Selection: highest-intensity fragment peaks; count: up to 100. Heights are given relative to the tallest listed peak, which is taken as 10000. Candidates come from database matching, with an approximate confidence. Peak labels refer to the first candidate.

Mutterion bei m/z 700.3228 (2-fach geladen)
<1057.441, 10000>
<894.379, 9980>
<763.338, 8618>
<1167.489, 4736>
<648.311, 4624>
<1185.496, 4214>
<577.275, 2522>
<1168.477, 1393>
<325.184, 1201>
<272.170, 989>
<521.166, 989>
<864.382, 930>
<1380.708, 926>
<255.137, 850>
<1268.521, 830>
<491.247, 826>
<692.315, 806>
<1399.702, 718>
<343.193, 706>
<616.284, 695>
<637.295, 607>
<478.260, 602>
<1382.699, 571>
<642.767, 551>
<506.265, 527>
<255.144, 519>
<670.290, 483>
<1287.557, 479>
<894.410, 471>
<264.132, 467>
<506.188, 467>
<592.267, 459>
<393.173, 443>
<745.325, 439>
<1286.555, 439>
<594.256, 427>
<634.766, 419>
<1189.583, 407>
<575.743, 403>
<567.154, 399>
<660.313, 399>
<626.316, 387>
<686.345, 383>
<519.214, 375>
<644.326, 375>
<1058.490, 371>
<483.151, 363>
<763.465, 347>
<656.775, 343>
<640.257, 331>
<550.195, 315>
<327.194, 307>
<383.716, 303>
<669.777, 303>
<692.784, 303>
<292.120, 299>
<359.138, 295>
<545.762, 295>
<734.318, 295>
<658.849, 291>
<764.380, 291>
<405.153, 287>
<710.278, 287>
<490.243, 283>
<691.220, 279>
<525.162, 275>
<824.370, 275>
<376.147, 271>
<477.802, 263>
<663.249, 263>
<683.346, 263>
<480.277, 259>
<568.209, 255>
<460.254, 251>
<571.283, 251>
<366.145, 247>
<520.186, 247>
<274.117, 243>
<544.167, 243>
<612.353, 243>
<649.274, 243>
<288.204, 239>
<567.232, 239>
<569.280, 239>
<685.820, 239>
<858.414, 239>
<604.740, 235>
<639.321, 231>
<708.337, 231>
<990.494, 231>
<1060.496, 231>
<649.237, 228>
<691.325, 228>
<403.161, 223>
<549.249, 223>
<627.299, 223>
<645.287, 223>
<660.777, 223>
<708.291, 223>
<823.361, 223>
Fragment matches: {"272.170": "y2 +PR", "490.243": "y4 +SM", "577.275": "y5 +S", "648.311": "y6 +A", "763.338": "y7 +D", "894.379": "y8 +M", "1057.441": "y9 +Y", "1185.496": "y10 +Q", "1286.555": "y11 +T", "343.193": "b3 +LTQ", "506.265": "b4 +Y", "637.295": "b5 +M", "823.361": "b7 +DA", "255.144": "y2-NH3", "745.325": "y7-H2O", "1167.489": "y10-H2O", "1168.477": "y10-NH3", "1268.521": "y11-H2O", "634.766": "y11-H2O^2+", "325.184": "b3-H2O", "734.318": "b6-H2O", "393.173": "TQY internal", "403.161": "SSMP internal", "1287.557": "y11 13C"}
Ranked matches:
* LTQYMDASSMPR 99%
Mods: none
Theoretical neutral mass: 1398.6272 Da
Precursor mass error: +2.8 ppm
Share of listed intensity explained: 66%
Cleavages seen: 9 of 11
Observed mass: 1398.631 Da
Residues the ladder does not order: S9-M10, P11-R12

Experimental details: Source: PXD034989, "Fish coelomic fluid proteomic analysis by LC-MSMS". Cleavage enzyme: trypsin. Instrument | timsTOF Pro.